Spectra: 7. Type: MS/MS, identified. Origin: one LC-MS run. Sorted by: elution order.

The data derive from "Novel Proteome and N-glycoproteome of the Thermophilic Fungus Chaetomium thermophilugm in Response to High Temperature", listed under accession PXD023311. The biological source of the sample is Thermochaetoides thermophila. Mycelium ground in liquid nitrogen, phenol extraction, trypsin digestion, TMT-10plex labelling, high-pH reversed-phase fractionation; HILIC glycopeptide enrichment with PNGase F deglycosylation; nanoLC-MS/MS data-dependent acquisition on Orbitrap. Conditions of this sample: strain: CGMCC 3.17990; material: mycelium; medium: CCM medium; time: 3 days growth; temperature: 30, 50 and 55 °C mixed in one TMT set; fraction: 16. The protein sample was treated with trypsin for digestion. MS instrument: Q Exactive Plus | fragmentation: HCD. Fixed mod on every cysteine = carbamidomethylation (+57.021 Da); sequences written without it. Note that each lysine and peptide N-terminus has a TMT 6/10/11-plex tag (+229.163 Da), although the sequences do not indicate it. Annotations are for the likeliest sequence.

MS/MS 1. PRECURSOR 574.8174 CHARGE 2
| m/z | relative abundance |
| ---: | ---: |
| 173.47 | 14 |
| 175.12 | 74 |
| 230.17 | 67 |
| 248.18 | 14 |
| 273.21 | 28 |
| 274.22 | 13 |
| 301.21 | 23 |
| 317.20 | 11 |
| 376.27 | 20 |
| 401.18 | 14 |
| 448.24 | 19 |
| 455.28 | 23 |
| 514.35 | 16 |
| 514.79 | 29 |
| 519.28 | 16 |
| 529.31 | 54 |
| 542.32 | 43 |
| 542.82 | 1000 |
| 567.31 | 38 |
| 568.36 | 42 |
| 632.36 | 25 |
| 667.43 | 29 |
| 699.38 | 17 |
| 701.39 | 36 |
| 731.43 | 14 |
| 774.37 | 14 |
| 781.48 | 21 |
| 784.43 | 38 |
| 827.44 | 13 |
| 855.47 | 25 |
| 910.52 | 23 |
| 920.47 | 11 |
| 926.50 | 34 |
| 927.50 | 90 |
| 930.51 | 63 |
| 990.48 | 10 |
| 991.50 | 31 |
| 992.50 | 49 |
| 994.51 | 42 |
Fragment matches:
y1+: 175.12
y6+: 701.39
b1+: 301.21
b2+: 448.24
b3+: 519.28
b4+: 632.36
b5+: 731.43
y3-NH3+: 401.18
y7-CH4SO+: 784.43
b3-CH4SO+: 455.28
b4-CH4SO+: 568.36
b5-CH4SO+: 667.43
b6-CH4SO+: 781.48
b7-CH4SO+: 910.52
a1+: 273.21
prec-CH4SO++: 542.82
tag ion: 230.17
Peptide: AM(+15.99)AIVNER (probable, 90%)

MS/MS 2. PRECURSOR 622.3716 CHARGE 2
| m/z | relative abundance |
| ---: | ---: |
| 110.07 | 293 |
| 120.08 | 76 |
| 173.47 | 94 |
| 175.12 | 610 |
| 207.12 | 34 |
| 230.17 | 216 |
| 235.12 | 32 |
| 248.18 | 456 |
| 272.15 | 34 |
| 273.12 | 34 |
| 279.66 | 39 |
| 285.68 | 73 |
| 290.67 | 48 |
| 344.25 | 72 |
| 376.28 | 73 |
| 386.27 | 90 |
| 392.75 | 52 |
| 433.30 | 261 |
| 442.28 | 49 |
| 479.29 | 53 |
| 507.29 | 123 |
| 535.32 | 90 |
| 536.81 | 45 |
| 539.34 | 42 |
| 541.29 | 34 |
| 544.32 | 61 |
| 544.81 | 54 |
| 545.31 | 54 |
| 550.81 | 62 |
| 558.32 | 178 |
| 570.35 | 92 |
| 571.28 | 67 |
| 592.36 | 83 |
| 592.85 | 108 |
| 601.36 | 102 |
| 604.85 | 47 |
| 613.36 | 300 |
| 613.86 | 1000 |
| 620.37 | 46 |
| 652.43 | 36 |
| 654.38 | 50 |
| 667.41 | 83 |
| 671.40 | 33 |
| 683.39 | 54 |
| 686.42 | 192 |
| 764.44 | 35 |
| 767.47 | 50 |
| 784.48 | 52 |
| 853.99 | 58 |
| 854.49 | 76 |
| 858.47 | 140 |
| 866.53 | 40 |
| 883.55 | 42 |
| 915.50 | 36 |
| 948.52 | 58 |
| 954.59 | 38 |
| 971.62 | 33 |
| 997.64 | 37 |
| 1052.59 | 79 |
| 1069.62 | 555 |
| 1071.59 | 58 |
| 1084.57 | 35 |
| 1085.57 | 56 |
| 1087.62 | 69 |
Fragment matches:
y1+: 175.12
y6+: 686.42
y8+: 858.47
b1+: 386.27
b3+: 558.32
b4+: 671.40
b5+: 784.48
b5++: 392.75
b6+: 883.55
b6++: 442.28
b7+: 954.59
b8+: 1069.62
b8++: 535.32
y2-NH3+: 273.12
b3-NH3+: 541.29
b4-NH3+: 654.38
b5-NH3+: 767.47
b6-NH3+: 866.53
b8-NH3+: 1052.59
prec-H2O++: 613.36
prec-NH3++: 613.86
tag ion: 230.17
Peptide: RGDIIVADR (probable, 90%)

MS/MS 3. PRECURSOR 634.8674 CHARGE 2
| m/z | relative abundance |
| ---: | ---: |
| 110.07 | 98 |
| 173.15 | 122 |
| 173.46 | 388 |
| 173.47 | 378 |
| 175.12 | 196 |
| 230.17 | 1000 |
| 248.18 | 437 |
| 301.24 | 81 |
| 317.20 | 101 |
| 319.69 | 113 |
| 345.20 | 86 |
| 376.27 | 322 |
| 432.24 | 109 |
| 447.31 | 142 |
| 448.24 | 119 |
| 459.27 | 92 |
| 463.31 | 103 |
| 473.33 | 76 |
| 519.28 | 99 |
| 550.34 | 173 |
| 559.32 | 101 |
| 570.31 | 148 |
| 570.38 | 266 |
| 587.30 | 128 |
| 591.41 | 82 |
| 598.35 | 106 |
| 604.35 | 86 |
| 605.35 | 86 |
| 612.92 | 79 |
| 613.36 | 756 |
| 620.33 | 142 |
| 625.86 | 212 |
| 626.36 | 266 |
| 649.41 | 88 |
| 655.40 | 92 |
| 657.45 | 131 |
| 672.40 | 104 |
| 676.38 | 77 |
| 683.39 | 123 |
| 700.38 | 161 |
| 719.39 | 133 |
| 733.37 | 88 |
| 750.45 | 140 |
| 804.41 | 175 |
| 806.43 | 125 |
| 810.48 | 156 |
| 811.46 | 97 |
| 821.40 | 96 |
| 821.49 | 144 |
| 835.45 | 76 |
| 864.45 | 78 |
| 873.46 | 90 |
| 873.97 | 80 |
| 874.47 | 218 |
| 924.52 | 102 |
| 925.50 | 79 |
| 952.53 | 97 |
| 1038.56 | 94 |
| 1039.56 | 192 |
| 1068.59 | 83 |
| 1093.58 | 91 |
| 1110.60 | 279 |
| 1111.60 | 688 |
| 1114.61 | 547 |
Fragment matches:
y1+: 376.27
y2+: 463.31
y3+: 550.34
y4+: 649.41
y5+: 750.45
y6+: 821.49
y7+: 952.53
b1+: 317.20
b2+: 448.24
b3+: 519.28
b4+: 620.33
b5+: 719.39
b6+: 806.43
prec-H2O++: 625.86
prec-NH3++: 626.36
tag ion: 230.17
Peptide: SMATVSSK (secure, 99%)

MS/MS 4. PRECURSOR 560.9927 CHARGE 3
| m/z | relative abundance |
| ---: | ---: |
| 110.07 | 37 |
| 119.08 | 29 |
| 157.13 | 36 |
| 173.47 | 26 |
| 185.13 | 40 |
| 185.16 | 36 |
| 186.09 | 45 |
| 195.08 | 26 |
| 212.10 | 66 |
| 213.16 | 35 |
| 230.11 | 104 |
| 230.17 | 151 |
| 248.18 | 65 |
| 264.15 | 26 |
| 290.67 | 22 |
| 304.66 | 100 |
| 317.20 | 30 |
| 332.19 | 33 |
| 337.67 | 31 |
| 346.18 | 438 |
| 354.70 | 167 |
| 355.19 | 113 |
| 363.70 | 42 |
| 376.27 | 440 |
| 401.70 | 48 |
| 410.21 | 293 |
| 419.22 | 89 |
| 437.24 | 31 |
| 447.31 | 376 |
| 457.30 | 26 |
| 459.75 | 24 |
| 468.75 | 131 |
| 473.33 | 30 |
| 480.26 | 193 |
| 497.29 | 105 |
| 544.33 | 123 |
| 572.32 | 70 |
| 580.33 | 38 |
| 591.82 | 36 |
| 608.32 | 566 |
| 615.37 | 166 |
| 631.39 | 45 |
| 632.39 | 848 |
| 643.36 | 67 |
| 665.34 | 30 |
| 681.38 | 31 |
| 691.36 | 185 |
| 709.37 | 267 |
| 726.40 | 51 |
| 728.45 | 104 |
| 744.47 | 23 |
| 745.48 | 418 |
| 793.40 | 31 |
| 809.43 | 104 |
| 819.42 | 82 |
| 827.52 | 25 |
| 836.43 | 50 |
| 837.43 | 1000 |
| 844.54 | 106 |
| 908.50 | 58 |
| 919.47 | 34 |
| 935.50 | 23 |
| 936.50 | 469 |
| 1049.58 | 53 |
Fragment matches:
y1+: 376.27
y2+: 447.31
y4+: 632.39
y5+: 745.48
y6+: 844.54
b1+: 317.20
b2+: 480.26
b3+: 608.32
b4+: 709.37
b5+: 837.43
b6+: 936.50
b7+: 1049.58
y3-NH3+: 544.33
y4-NH3+: 615.37
y5-NH3+: 728.45
y6-NH3+: 827.52
b4-H2O+: 691.36
b5-H2O+: 819.42
b6-NH3+: 919.47
a3+: 580.33
a4+: 681.38
a5+: 809.43
a6+: 908.50
internal LA-CO: 157.13
internal LA: 185.13
internal VL-CO: 185.16
internal AN: 186.09
internal QT-H2O: 212.10
internal VL: 213.16
internal QT: 230.11
tag ion: 230.17
Peptide: SYQTQVLANAK (secure, 99%)

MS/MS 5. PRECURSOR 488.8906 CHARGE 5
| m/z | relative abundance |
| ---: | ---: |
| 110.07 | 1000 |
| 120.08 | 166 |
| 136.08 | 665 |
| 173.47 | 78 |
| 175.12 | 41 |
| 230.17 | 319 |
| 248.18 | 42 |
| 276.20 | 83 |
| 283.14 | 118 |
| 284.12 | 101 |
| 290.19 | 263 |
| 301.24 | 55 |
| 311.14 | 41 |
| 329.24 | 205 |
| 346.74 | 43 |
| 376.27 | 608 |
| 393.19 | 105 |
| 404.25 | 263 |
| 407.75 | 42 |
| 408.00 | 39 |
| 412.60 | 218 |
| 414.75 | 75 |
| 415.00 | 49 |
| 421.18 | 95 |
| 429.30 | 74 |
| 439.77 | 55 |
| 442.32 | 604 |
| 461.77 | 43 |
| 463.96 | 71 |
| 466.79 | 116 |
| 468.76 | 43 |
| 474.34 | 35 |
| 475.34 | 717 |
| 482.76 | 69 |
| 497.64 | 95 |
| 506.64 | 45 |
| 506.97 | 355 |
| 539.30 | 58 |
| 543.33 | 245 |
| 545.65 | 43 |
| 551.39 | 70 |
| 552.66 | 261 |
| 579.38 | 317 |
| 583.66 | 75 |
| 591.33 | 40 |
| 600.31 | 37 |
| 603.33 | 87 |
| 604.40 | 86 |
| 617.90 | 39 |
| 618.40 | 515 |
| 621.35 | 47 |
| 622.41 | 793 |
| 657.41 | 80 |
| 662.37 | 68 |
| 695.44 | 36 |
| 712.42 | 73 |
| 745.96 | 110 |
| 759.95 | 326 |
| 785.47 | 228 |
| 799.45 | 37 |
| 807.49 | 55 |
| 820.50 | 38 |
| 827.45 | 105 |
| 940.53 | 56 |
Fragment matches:
y1+: 376.27
y2+: 475.34
y3+: 622.41
y4+: 785.47
y5++: 461.77
y8++: 603.33
y11+++: 583.66
y12+++: 621.35
b1+: 329.24
b2+: 442.32
b3+: 579.38
b3++: 290.19
b4++: 346.74
b5+: 807.49
b5++: 404.25
b6++: 439.77
b7++: 618.40
b7+++: 412.60
b9++: 695.44
b9+++: 463.96
b10++: 759.95
b10+++: 506.97
b11+++: 552.66
y3-H2O+: 604.40
a1+: 301.24
a3+: 551.39
internal YF-CO: 283.14
internal PGE: 284.12
internal YF: 311.14
internal PGEH: 421.18
internal AK: 429.30
internal LDAK: 657.41
imm(H): 110.07
imm(F): 120.08
imm(Y): 136.08
tag ion: 230.17
Peptide: VLHLDAKPGEHYFVK (secure, 99%)

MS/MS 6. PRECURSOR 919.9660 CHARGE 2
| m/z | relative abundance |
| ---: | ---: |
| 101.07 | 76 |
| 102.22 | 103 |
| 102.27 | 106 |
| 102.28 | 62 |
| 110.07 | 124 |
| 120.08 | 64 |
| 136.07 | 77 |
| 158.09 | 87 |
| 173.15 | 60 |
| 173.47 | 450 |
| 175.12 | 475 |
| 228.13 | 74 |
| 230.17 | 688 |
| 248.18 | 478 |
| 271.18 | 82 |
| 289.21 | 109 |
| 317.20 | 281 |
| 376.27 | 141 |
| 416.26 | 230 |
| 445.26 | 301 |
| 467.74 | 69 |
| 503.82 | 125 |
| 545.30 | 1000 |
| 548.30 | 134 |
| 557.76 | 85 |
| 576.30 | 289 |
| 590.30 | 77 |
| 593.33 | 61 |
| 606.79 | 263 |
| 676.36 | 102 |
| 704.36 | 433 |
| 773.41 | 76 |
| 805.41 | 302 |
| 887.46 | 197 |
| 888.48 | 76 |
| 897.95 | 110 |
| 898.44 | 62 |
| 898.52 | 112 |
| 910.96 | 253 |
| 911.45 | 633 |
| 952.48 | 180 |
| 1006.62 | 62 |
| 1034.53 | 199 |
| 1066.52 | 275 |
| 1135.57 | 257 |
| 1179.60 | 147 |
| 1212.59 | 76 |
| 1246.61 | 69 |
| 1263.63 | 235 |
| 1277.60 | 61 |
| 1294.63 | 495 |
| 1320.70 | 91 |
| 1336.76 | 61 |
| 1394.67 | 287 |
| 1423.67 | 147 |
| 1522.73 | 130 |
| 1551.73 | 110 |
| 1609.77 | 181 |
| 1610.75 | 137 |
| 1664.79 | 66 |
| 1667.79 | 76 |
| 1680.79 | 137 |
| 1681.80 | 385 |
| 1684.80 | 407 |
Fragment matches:
y1+: 175.12
y3+: 416.26
y4+: 545.30
y6+: 773.41
y7+: 887.46
y8+: 1034.53
y9+: 1135.57
y10+: 1263.63
y11+: 1394.67
y12+: 1522.73
b1+: 317.20
b2+: 445.26
b3+: 576.30
b4+: 704.36
b5+: 805.41
b6+: 952.48
b7+: 1066.52
b8+: 1179.60
b9+: 1294.63
b10+: 1423.67
b11+: 1551.73
y1-NH3+: 158.09
y2-NH3+: 271.18
y10-NH3+: 1246.61
b9-NH3+: 1277.60
a1+: 289.21
a3+: 548.30
a4+: 676.36
prec-H2O++: 910.96
prec-NH3++: 911.45
internal NL: 228.13
imm(Q): 101.07
imm(F): 120.08
tag ion: 230.17
Peptide: SQMQTFNLDEQIR (secure, 99%)

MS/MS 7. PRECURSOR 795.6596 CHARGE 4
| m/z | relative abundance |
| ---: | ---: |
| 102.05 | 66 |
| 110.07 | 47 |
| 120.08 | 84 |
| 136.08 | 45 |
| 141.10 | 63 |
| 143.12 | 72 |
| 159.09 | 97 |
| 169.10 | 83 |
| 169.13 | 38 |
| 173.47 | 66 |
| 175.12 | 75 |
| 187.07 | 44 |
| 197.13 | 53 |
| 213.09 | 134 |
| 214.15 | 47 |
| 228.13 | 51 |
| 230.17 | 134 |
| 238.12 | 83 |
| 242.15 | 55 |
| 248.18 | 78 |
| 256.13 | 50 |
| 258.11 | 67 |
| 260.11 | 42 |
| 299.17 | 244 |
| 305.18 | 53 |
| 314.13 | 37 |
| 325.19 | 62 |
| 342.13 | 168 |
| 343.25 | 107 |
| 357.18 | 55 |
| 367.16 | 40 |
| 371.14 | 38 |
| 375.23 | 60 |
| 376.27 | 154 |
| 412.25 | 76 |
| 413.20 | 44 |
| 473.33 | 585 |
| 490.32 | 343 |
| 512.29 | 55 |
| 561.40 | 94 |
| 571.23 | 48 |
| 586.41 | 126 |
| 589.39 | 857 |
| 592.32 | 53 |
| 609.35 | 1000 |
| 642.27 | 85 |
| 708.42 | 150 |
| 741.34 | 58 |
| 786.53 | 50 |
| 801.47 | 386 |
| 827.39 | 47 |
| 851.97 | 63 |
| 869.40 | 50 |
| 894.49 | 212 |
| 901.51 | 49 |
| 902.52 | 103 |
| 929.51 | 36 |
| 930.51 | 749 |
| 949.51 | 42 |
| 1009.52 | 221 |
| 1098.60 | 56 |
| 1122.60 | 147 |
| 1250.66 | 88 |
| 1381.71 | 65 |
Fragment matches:
y1+: 175.12
y3+: 375.23
y4+: 512.29
y5+: 609.35
y5++: 305.18
y6+: 708.42
y7+: 894.49
y8+: 1009.52
y9+: 1122.60
y10+: 1250.66
y11+: 1381.71
b1+: 343.25
b2+: 490.32
b3+: 589.39
b5+: 801.47
b6+: 930.51
b8+: 1098.60
y5-NH3+: 592.32
a3+: 561.40
a6+: 902.52
internal PA-CO: 141.10
internal PA: 169.10
internal VP-CO: 169.13
internal EG: 187.07
internal VP: 197.13
internal PD: 213.09
internal QL-CO: 214.15
internal VQ: 228.13
internal PAS-H2O: 238.12
internal QL: 242.15
internal PAS: 256.13
internal GEA: 258.11
internal QM: 260.11
internal AVQ: 299.17
internal PDE: 342.13
internal QLD: 357.18
internal PASEGE: 571.23
imm(E): 102.05
imm(H): 110.07
imm(F): 120.08
imm(W): 159.09
tag ion: 230.17
Peptide: LFVPDEPASEGEAVQMQLDWVPHSLR (probable, 90%)